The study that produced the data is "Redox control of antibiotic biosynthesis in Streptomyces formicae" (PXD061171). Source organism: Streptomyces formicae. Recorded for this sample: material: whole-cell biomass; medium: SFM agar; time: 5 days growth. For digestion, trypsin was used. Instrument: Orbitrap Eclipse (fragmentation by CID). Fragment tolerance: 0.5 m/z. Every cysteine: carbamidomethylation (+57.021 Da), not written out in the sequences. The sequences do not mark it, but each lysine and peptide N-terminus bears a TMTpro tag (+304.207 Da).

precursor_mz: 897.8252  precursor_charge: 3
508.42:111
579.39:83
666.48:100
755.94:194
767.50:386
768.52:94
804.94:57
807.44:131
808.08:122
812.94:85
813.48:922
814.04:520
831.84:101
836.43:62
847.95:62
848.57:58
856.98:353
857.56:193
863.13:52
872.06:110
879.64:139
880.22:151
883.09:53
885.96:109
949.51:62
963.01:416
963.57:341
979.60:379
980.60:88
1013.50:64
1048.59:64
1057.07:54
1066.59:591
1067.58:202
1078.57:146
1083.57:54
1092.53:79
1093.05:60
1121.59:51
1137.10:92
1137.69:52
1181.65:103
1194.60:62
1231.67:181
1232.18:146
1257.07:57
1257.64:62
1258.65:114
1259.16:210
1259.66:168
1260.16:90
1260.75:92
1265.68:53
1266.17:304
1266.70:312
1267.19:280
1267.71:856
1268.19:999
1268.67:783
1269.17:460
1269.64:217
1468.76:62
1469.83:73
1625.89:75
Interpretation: NTSQTLEKDSPDTSAGK [almost certain]
Mods: only the fixed ones
Calculated monoisotopic mass: 2690.4544 Da
Precursor error: -0.2 ppm
Cleavages seen: 11 of 16
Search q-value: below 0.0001
Organism: Streptomyces formicae
Order taken from the database: T2-T5, P11-D12, G16-K17
What each peak is:
y2 508.42
y3 579.39
y4 666.48
b8(2+) 755.94
y5 767.50
y5+i 768.52
y10(2+) 807.44
b9(2+) 813.48
b5 836.43
b10-H2O(2+) 847.95
b10(2+) 856.98
y11-H2O(2+) 863.13
y11(2+) 872.06
b6 949.51
b12(2+) 963.01
y7 979.60
y7+i 980.60
b13(2+) 1013.50
b14(2+) 1057.07
y8 1066.59
y8+i 1067.58
b7 1078.57
b15-H2O(2+) 1083.57
b15(2+) 1092.53
y16(2+) 1137.10
y9 1181.65
b9 1625.89